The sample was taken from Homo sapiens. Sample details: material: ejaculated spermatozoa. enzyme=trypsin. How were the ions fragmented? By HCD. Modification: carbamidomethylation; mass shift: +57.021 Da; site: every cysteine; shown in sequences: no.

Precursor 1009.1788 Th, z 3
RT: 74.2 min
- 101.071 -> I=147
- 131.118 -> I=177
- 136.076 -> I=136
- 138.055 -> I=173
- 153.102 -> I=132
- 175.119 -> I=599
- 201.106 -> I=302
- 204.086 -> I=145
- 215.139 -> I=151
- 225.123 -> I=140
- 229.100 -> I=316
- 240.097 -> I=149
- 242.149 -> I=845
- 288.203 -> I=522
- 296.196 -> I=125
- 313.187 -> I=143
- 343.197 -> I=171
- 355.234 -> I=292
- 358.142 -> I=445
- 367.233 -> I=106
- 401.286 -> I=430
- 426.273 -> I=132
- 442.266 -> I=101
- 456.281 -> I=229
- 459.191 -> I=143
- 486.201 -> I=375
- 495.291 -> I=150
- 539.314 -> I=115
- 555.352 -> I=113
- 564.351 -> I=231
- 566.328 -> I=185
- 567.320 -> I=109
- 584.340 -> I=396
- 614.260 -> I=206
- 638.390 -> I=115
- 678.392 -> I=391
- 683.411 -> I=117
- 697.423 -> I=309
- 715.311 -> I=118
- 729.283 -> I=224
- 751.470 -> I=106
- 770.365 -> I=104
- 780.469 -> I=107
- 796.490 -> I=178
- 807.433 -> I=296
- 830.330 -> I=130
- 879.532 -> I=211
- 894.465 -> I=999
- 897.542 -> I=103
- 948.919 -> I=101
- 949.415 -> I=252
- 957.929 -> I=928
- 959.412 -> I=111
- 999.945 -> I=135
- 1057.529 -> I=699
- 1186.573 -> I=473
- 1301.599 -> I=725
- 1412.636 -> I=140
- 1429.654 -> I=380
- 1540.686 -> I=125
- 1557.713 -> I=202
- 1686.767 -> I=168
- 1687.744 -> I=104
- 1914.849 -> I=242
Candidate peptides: {"LQLASAIVTLTPMEQQDEYSENYILR": "99%"}
Mods: none | Molecular formula: C133H213N33O45S | Explained intensity: 84% | Cleavages seen: 21 of 25 | Species: Homo sapiens | Neutral mass: 3024.515 Da | Order taken from the database: L1-Q2, S5-A6, L10-T11, P12-M13
Peak identities:
Q immonium 101.07
Y immonium 136.08
y_1 175.12
internal-PM-CO 201.11
internal-TL 215.14
b_2-NH3 225.12
internal-PM 229.10
b_2 242.15
y_2 288.20
internal-QLA 313.19
internal-LASA 343.20
b_3 355.23
internal-PME 358.14
y_3 401.29
b_4 426.27
internal-TPME 459.19
internal-PMEQ 486.20
b_5-H2O 495.29
y_4 564.35
b_6-H2O 566.33
b_6 584.34
internal-PMEQQ 614.26
y_5 678.39
b_7 697.42
internal-PMEQQD 729.28
b_8 796.49
y_6 807.43
b_9-H2O 879.53
y_7 894.47
b_9 897.54
y_15-H2O²⁺ 948.92
y_15-NH3²⁺ 949.42
y_15²⁺ 957.93
y_16-NH3²⁺ 999.95
y_8 1057.53
y_9 1186.57
y_10 1301.60
y_11-NH3 1412.64
y_11 1429.65
y_12-NH3 1540.69
y_12 1557.71
y_13 1686.77
y_15 1914.85